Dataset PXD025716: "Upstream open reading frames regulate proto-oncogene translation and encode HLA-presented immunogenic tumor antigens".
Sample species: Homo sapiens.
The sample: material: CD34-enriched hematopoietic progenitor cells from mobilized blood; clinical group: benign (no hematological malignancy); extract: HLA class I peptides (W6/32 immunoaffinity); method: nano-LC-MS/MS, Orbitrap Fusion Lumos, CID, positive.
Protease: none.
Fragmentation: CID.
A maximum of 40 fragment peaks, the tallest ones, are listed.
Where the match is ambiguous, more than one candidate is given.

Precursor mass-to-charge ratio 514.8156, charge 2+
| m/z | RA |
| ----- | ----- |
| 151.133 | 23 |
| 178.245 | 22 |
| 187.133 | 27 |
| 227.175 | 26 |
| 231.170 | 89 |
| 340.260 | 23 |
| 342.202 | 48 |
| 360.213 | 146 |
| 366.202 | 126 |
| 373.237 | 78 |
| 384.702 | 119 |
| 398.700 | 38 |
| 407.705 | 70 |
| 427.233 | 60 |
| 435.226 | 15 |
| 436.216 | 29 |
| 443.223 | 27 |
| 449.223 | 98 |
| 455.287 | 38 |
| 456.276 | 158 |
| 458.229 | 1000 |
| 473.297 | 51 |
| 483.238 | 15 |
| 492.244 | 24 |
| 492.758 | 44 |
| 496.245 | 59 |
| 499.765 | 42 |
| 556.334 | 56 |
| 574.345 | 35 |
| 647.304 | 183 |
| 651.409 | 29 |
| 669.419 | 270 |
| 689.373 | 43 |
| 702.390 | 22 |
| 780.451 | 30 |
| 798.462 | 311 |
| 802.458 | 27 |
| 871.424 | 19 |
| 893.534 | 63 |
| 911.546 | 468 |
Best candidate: ILLDTIELV (confidence 75%) or IILDTLEIV (confidence 25%)
These differ only by I and L, which have the same mass.
Measured neutral mass: 1027.617 Da
Fragment matches (first sequence):
mz,ion
231.170,y2 +LV
360.213,y3 +E
473.297,y4 +I
574.345,y5 +T
689.373,y6 +D
802.458,y7 +L
227.175,b2 +IL
340.260,b3 +L
455.287,b4 +D
556.334,b5 +T
669.419,b6 +I
798.462,b7 +E
911.546,b8 +L
342.202,y3-H2O
651.409,b6-H2O
780.451,b7-H2O
893.534,b8-H2O